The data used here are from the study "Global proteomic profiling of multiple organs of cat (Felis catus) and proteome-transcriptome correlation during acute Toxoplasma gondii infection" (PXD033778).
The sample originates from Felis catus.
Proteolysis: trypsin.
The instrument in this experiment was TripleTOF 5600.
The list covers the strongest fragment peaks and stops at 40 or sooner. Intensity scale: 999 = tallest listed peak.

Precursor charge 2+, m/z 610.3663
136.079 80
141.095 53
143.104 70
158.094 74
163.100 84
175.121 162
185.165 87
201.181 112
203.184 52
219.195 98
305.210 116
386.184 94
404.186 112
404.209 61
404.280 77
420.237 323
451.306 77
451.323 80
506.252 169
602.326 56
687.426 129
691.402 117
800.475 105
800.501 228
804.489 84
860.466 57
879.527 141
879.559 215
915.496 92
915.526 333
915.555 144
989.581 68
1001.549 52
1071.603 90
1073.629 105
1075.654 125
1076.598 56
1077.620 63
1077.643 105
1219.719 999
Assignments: y1+ +R 175.121; y6+ 687.426; y7+ +L 800.501; b1+ +[iTRAQ8plex]-D 420.237; b4+ +LSA 691.402; b5+ +L 804.489; y1-NH3+ 158.094; b6-NH3+ 915.496
Top candidate: [iTRAQ8plex]-DLSALQLR (firm)
Molecular formula: C46[13C]7H94N15[15N]O16; Bonds covered: 5 of 7; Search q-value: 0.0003; Protein match: Protein phosphatase 6 regulatory subunit 1 (PPP6R1, A0ABI8AR28); Protein's organism: Felis catus; Precursor neutral mass: 1218.718 Da; Residues the ladder does not order: S3-A4, Q6-L7